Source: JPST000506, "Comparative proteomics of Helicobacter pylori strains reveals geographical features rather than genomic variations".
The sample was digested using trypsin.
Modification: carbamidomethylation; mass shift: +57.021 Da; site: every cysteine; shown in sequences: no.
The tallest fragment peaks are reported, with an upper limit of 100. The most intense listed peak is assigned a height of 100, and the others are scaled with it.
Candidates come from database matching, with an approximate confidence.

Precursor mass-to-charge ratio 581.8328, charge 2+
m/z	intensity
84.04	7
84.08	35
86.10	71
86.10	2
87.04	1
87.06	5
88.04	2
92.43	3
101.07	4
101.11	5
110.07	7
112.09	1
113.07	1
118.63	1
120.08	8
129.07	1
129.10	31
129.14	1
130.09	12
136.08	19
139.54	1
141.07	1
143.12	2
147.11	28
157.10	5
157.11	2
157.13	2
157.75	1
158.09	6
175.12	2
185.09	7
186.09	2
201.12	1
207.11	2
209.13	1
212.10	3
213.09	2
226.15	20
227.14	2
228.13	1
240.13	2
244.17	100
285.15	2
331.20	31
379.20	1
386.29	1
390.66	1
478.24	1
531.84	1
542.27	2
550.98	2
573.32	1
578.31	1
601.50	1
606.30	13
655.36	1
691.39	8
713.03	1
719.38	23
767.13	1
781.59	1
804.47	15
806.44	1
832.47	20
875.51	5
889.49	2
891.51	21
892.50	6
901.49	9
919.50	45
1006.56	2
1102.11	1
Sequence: RSFSQLLSPK
Certainty: firm
Error: +0.4 ppm | Share of listed intensity explained: 83% | Bonds covered: 7 of 9 | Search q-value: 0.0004 | Order not shown by the fragments: S2-S4
Fragment matches: 244.17 = y2; 86.10 = imm. L/I; 919.50 = b8; 84.08 = imm. K-NH3; 331.20 = y3; 129.10 = y1-H2O; 147.11 = y1; 719.38 = b6; 891.51 = a8; 832.47 = b7; 226.15 = y2-H2O; 804.47 = a7; 606.30 = b5; 130.09 = y1-NH3; 901.49 = b8-H2O; 120.08 = imm. F; 691.39 = a6; 84.04 = imm. Q-NH3; 185.09 = internal SP; 157.10 = internal SP-CO; 101.11 = imm. K; 101.07 = imm. Q; 227.14 = y2-NH3; 1006.56 = y9; 573.32 = precursor-NH3++; 201.12 = internal LS; 578.31 = a5; 478.24 = b4; 112.09 = imm. R-NH3